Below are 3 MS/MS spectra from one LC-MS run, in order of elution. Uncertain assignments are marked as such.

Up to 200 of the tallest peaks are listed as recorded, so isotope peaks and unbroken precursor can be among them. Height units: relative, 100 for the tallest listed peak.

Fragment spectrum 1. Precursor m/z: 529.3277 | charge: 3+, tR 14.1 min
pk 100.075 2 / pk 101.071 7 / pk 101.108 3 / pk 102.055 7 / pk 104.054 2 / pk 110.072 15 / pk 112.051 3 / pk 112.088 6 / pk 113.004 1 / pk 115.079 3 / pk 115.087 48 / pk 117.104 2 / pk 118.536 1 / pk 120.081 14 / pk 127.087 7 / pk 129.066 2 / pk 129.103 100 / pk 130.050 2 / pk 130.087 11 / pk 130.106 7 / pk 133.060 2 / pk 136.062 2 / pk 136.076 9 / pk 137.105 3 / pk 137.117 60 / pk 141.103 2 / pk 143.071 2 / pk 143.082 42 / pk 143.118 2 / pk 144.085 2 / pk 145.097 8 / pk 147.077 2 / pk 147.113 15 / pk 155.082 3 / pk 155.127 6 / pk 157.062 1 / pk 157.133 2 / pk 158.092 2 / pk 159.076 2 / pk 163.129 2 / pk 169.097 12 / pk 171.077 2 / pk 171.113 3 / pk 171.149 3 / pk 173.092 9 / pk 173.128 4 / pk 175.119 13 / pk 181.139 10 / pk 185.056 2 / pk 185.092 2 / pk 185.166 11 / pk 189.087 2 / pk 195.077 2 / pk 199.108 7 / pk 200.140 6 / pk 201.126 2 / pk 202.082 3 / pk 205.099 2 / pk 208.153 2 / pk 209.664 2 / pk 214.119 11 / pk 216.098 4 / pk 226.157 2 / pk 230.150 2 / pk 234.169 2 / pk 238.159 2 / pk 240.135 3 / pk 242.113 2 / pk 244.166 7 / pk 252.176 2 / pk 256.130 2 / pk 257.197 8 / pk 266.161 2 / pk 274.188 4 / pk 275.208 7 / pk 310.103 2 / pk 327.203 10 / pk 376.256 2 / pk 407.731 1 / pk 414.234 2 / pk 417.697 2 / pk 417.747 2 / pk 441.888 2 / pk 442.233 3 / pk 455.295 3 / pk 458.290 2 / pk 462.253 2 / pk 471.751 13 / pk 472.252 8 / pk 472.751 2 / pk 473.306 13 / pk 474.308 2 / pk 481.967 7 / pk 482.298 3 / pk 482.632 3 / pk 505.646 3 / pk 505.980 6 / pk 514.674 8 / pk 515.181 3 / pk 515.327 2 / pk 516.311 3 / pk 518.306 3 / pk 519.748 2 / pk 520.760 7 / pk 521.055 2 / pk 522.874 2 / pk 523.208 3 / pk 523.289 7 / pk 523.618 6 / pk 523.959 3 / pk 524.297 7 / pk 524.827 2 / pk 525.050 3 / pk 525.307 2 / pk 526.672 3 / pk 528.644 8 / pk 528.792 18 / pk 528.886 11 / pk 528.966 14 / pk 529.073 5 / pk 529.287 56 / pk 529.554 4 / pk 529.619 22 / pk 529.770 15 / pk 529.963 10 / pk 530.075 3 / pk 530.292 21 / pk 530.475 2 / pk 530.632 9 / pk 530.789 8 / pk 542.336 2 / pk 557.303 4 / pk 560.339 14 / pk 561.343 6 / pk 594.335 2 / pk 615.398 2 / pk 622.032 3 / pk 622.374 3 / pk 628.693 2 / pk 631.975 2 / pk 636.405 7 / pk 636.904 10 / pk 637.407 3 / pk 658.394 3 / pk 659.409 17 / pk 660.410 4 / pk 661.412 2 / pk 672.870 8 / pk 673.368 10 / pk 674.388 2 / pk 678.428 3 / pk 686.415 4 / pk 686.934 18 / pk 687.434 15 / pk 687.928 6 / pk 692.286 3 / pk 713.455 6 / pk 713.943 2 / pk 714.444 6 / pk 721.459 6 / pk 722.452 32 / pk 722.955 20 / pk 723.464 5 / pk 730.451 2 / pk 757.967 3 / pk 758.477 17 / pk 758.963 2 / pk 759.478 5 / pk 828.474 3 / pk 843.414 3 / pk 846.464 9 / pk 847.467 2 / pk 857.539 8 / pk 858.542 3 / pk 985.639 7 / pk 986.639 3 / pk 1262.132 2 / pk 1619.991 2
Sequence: AAATSAKKVVVSPTKK (confident)
Formula: C70H128N20O21 | Monoisotopic mass: 1584.9563 Da | Share of listed intensity explained: 40% | Observed mass: 1584.961 Da
Peak labels: imm K 101.108, a2 115.087, y1-H2O 129.103, y1-NH3 130.087, y1-H2O iso1 130.106, b2 143.082, b2 iso1 144.085, y1 147.113, b3 214.119, y2-H2O 257.197, y2 275.208, internal PTK 327.203, y3 376.256, internal SPTK 414.234, y4-H2O 455.295, y13^3 458.290, y4 473.306, y4 iso1 474.308, y14^3 481.967, y14^3 iso1 482.298, y14^3 iso2 482.632, y15^3 505.646, y5-H2O 542.336, y5 560.339, y5 iso1 561.343, y12^2 636.405, y12^2 iso1 636.904, y12^2 iso2 637.407, y6 659.409, y6 iso1 660.410, y6 iso2 661.412, y13^2 686.934, y13^2 iso1 687.434, y14-NH3^2 713.943, y14^2 722.452, y14^2 iso1 722.955, y15^2 757.967, y7 758.477, y7 iso1 759.478, y8 857.539, y8 iso1 858.542, y9 985.639, y9 iso1 986.639

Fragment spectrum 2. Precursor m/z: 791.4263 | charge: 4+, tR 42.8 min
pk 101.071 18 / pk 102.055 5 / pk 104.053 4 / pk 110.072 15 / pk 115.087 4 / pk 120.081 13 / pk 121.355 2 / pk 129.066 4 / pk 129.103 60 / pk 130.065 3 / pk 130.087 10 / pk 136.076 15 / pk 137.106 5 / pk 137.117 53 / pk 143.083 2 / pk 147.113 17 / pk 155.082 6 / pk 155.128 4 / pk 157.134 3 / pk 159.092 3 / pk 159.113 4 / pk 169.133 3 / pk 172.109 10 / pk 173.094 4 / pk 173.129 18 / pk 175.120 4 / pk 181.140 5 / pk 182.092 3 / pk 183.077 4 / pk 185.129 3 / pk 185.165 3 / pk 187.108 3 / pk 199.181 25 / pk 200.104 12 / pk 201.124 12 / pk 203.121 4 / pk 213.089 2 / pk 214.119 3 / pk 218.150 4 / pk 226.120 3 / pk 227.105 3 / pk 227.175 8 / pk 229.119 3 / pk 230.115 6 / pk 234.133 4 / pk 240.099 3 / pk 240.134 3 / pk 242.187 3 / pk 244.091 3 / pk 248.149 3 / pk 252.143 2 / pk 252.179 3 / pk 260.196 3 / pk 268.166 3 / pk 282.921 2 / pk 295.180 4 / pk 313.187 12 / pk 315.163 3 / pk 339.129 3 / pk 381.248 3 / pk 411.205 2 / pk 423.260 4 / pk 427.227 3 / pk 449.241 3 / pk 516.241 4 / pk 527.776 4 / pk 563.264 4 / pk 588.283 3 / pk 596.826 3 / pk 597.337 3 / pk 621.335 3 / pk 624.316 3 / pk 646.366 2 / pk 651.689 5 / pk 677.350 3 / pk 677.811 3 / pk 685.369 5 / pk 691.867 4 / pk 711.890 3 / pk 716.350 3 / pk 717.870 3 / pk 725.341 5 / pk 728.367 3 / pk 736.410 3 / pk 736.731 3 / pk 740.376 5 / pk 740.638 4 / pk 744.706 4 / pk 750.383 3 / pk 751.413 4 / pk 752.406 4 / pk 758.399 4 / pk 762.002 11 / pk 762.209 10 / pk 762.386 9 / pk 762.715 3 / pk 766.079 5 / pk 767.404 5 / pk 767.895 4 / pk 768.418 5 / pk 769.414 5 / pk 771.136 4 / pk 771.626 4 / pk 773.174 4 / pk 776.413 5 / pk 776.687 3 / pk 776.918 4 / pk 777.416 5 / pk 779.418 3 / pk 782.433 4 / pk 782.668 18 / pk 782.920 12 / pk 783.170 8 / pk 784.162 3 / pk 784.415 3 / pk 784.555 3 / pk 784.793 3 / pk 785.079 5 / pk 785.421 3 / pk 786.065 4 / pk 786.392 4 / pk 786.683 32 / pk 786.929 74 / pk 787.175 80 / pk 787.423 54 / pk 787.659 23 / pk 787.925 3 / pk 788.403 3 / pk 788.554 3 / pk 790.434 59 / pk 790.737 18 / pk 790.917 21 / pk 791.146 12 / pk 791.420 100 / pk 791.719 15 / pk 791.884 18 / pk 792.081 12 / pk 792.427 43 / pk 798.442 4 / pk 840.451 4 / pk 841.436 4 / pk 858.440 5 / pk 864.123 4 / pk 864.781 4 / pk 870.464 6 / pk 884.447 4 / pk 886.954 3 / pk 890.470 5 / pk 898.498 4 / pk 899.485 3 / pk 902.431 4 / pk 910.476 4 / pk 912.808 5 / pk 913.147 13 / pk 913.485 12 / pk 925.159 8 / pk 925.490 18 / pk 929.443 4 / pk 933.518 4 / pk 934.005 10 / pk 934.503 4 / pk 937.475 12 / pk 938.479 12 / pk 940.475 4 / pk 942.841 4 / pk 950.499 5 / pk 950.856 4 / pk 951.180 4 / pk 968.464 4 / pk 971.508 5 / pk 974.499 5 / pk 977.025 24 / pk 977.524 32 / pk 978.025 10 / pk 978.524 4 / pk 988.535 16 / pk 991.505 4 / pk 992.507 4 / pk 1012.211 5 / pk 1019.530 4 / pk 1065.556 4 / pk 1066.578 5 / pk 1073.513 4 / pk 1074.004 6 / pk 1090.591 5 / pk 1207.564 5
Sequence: QALLKQ(deam)GQDNLSSVKETQKKWAEQYLK (tentative); else QALLKQGQ(deam)DNLSSVKETQKKWAEQYLK (doubtful); else QALLKQGQDN(deam)LSSVKETQKKWAEQYLK (doubtful); else QALLKQGQDNLSSVKETQKKWAEQYLK via the M+1 peak (doubtful)
Observed mass: 3161.676 Da
Peak labels, assuming the first: a1 101.071, imm E 102.055, y1-H2O 129.103, y1-NH3 130.087, imm Y 136.076, y1 147.113, imm W 159.092, a2 172.109, b2-H2O 182.092, b2-NH3 183.077, b2 200.104, y2-H2O 242.187, y2 260.196, b3-H2O 295.180, b3 313.187, y3 423.260, b11-H2O^2 596.826, y9^2 597.337, y16^3 651.689, y11^2 711.890, y6 751.413, y12-H2O^2 767.404, y12-NH3^2 767.895, y12^2 776.413, y12^2 iso1 776.918, y12^2 iso2 777.416, precursor-H2O^4 786.929, precursor-NH3^4 787.175, precursor-NH3^4 iso1 787.423, y13^2 840.451, y22^3 870.464, y23^3 913.147, y23^3 iso1 913.485, y15^2 933.518, y7 937.475, y7 iso1 938.479, y24^3 950.856, y16^2 977.025, y16^2 iso1 977.524, y16^2 iso2 978.025, y16^2 iso3 978.524, y25^3 988.535, y26^3 1012.211, y8 1065.556, y18^2 1090.591

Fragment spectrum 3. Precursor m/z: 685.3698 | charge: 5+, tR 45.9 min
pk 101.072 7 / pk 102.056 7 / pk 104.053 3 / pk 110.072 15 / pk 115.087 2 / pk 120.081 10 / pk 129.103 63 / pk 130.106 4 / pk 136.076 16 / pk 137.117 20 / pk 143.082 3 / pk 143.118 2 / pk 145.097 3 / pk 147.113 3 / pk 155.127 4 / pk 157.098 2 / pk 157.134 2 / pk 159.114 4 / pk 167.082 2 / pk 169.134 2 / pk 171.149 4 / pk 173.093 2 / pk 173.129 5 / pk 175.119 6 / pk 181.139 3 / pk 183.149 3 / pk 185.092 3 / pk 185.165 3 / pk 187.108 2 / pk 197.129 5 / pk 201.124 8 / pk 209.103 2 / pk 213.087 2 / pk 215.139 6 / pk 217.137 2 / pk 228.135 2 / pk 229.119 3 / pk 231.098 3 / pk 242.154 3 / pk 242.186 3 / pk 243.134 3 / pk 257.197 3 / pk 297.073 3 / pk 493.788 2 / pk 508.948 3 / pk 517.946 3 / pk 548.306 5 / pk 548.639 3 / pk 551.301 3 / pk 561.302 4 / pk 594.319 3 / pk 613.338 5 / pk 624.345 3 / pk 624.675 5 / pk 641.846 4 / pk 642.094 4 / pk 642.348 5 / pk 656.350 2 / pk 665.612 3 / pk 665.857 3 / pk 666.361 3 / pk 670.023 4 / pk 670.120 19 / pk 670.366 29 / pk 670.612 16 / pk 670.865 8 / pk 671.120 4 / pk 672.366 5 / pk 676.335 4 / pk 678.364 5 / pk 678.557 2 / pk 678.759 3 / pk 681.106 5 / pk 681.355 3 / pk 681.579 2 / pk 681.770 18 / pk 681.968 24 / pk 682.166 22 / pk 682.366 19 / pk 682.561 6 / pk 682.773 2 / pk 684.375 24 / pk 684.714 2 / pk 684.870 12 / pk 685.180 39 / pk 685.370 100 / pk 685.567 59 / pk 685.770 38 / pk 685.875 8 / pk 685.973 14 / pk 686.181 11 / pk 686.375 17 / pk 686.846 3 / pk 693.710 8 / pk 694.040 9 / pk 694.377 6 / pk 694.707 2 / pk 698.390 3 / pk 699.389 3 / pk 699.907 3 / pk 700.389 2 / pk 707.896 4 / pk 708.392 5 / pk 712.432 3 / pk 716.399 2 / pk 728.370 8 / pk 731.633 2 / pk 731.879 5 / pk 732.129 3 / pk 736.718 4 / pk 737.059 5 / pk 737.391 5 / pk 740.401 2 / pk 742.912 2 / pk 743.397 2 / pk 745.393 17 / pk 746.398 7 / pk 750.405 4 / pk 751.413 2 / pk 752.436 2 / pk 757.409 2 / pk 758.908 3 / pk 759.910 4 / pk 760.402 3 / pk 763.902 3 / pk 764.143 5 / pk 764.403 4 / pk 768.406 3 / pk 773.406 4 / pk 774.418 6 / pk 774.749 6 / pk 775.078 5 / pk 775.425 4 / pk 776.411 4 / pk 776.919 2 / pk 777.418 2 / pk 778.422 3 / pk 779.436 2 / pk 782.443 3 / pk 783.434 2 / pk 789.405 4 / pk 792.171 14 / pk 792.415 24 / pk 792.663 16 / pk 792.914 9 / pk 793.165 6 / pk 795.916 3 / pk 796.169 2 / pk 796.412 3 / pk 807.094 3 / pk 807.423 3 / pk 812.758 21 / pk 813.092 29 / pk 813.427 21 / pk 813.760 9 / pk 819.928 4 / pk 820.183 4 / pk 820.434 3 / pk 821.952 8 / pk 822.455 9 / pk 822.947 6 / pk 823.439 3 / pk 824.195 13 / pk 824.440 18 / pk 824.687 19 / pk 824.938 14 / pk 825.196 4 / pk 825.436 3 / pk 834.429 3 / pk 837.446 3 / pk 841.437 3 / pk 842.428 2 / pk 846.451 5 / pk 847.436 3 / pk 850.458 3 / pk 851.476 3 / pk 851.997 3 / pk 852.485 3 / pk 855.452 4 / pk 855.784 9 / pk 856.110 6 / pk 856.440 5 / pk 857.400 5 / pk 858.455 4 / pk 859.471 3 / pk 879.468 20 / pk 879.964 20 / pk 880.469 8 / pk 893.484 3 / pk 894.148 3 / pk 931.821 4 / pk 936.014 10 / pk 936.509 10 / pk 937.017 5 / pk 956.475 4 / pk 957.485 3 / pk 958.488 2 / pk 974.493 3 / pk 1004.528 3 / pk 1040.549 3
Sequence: KKLEMDLKDLEAHIDSANKNRDEAIKQLR via the M+1 peak (fairly confident)
Formula: C145H249N45O48S | Monoisotopic mass: 3420.8147 Da | Share of listed intensity explained: 38% | Observed mass: 3421.813 Da (M+1 peak)
Peak labels: imm Q 101.072, imm E 102.056, imm M 104.053, imm H 110.072, b2^2 129.103, y1 175.119, b2 257.197, b8^2 493.788, b13^3 517.946, y14^3 548.306, y14^3 iso1 548.639, b9^2 551.301, b5-NH3 613.338, y16^3 624.345, y16^3 iso1 624.675, y17^3 670.023, b11^2 672.366, precursor-H2O^5 681.579, precursor-NH3^5 681.770, precursor-NH3^5 iso1 681.968, precursor-NH3^5 iso2 682.166, precursor-NH3^5 iso3 682.366, y18^3 693.710, y18^3 iso1 694.040, y18^3 iso2 694.377, y18^3 iso3 694.707, b12^2 707.896, b12^2 iso1 708.392, b6-NH3 728.370, y19^3 736.718, y19^3 iso1 737.059, y19^3 iso2 737.391, y12^2 742.912, b6 745.393, b6 iso1 746.398, y20^3 774.418, y20^3 iso1 774.749, y20^3 iso2 775.078, b13^2 776.411, b13^2 iso1 776.919, b13^2 iso2 777.418, y21^3 812.758, y21^3 iso1 813.092, y21^3 iso2 813.427, y21^3 iso3 813.760, y14^2 821.952, y14^2 iso1 822.455, b14-NH3^2 824.440, b14-NH3^2 iso1 824.938, b14-NH3^2 iso2 825.436, b7-NH3 841.437, y22^3 855.452, b22^3 855.784, y15^2 879.468, y15^2 iso1 879.964, y15^2 iso2 880.469, y16^2 936.014, y16^2 iso1 936.509, y16^2 iso2 937.017, y17^2 1004.528

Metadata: The sample originates from Homo sapiens. Experimental condition: material: cell lysate; method: SILAC, Q Exactive; silac pair: MCF-10A vs MCF-7. The digestion used trypsin. Fragmentation mode: HCD.